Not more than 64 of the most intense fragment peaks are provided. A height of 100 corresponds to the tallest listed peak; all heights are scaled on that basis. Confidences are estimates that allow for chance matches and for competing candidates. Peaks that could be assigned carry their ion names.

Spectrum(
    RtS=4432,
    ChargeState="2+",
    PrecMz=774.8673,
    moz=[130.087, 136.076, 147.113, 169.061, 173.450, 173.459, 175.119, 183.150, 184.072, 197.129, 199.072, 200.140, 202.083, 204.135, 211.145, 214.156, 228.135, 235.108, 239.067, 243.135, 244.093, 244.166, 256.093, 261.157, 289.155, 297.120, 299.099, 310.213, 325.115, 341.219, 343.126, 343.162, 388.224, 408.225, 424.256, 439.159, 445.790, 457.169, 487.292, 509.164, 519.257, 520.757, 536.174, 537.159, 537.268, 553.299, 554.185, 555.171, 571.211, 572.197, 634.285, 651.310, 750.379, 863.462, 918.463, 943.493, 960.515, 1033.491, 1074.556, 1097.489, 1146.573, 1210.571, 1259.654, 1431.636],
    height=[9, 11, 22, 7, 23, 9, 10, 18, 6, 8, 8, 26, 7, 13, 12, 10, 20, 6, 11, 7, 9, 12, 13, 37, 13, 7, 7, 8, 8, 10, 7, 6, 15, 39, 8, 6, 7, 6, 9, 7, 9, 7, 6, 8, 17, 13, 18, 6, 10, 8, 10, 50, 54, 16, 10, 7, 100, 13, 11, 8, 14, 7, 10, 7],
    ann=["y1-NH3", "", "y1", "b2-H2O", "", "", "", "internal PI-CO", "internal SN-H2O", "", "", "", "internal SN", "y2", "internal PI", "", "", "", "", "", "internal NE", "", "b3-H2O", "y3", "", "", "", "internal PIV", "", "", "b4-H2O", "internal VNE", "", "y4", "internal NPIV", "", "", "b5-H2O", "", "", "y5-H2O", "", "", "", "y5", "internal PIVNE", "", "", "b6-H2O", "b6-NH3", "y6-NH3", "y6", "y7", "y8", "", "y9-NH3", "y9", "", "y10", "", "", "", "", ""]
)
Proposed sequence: EGSSNNPIVNEFGGK
Confidence: 0.99
Mods: none | Elemental formula: C65H101N19O25 | Theoretical neutral mass: 1547.7216 Da | Error: -1.0 ppm | Explained intensity: 59% | Protein match: Outer membrane autotransporter barrel domain protein (HMPREF0397_1639, D5REK4) | Residues: 1112-1126 | Neutral mass: 1547.720 Da | Residues whose order the peaks leave open: E1-N5

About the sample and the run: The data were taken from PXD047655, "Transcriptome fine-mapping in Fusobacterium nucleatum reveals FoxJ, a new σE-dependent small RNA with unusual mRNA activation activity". The sample was taken from Fusobacterium nucleatum subsp. nucleatum ATCC 23726. Experimental condition: strain: ATCC 23726; material: cells; genome: NZ_CP028109.1. Proteolysis: trypsin. The spectra come from Orbitrap Fusion, and fragmentation was by HCD.